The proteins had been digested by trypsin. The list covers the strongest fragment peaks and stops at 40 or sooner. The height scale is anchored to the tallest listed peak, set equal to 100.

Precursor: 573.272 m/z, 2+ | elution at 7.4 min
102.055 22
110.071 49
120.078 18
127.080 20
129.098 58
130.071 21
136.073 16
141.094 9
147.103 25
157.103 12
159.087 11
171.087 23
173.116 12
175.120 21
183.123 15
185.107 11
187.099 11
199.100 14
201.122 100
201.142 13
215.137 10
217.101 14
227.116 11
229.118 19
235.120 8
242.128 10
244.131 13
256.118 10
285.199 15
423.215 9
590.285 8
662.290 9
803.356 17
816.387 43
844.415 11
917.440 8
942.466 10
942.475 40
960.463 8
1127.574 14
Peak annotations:
immonium E: 102.055
y1: 175.120
a2: 201.122
b2: 229.118
y5: 590.285
y7: 816.387
y8: 917.440
Putative peptide: DLTPEQATDR - 90%
Chemical formula: C46H76N14O20; Monoisotopic mass: 1144.5360 Da; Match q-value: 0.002; Observed mass: 1144.529 Da; Stretches of unproven order: D1-L2, P4-E5, Q6-D9